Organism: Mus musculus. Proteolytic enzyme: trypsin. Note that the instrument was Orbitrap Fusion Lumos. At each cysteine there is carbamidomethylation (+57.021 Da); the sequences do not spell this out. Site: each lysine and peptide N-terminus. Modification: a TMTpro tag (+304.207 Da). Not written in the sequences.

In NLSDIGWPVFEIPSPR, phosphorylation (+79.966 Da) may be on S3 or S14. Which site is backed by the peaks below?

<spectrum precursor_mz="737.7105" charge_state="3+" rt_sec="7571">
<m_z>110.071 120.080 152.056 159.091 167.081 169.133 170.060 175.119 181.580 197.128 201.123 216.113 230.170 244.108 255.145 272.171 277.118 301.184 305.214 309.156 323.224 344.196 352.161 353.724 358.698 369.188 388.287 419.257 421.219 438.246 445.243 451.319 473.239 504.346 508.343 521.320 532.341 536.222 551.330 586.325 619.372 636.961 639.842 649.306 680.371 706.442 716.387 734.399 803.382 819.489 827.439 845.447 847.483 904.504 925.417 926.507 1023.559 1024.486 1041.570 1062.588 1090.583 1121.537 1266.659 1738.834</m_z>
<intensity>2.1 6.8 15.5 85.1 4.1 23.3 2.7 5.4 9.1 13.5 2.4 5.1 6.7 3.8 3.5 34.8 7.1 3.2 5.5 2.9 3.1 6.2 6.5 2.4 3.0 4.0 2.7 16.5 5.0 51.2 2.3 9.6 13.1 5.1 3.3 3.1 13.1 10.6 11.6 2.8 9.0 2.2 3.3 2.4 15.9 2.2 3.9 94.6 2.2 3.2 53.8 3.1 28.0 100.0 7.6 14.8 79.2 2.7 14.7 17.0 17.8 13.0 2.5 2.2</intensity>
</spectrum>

The modification lies on S14, hence NLSDIGWPVFEIPS[+79.9663]PR. Evidence: b4 at 734.399, b5 at 847.483 and b6 at 904.504. Fits S14. Does not fit S3.

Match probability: 99%
Identified fragments:
imm(F): 120.080
imm(W): 159.091
internal-PV-28: 169.133
y1: 175.119
internal-PV: 197.128
internal-LS: 201.123
internal-GW-28: 216.113
internal-GW: 244.108
y2-17: 255.145
y2: 272.171
internal-FE: 277.118
intact tag: 305.214
internal-PVF: 344.196
b1: 419.257
y4-98: 438.246
internal-PVFE: 473.239
a2: 504.346
b2: 532.341
y4: 536.222
y5-98: 551.330
internal-PVFEI: 586.325
b3: 619.372
y5: 649.306
y6-98: 680.371
b4-18: 716.387
b4: 734.399
a5: 819.489
y7-98: 827.439
b5: 847.483
b6: 904.504
y7: 925.417
y8-98: 926.507
y9-98: 1023.559
y8: 1024.486
a7: 1062.588
b7: 1090.583
y9: 1121.537
y11-98: 1266.659